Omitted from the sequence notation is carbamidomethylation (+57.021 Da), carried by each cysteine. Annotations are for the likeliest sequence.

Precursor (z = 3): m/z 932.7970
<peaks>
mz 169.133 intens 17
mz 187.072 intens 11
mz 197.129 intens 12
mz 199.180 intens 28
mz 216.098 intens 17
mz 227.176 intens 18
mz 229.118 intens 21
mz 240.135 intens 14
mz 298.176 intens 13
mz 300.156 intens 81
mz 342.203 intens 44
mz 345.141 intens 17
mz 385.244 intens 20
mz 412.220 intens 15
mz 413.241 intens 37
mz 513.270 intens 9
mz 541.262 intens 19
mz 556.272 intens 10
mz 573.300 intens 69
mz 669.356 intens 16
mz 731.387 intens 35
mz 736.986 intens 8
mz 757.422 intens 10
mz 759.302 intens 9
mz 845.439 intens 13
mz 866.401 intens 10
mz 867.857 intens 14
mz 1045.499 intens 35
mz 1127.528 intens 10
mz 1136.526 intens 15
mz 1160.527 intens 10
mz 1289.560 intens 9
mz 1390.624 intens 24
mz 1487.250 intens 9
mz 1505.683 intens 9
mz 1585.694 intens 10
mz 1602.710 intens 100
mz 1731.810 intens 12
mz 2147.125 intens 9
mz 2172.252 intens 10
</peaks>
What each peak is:
169.133 int(PV-CO)
187.072 int(DA)
197.129 int(PV)
199.180 a2
216.098 int(TN)
227.176 b2
229.118 int(LD)
298.176 int(PVT)
300.156 int(LDA)
342.203 b3
345.141 int(TNE)
385.244 a4
412.220 int(PVTN)
413.241 b4
541.262 int(PVTNE)
669.356 int(PVTNEK)
731.387 y6
845.439 y7
1045.499 y9
1127.528 y20-NH3++
1160.527 y10
1289.560 y11
1390.624 y12
1505.683 y13
1585.694 y14-NH3
1602.710 y14
Likeliest peptide: ILDALPVTNEKPDTEDAENPQLMSR (confidence 90%)
Elemental formula: C118H194N32O44S
Theoretical neutral mass: 2795.3647 Da
Error: +1.6 ppm
Intensity explained: 75%
Cleavages seen: 11 of 24
Protein match: RNA helicase (MMYC01_202592, A0A175WAL5)
Taxon: Madurella mycetomatis

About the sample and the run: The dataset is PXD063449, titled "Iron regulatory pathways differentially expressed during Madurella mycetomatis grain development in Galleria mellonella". In terms of species, the sample is from Madurella mycetomatis. Conditions of this sample: strain: MM55; material: mycelia; treatment: iron limitation; time: 7 days; medium: iron-deplete yeast nitrogen base with glucose and glutamine, pH 6.5; extract: SDS lysate, FASP tryptic digest. Digestion enzyme: trypsin. Fragment spectra were generated by HCD and measured on Q Exactive.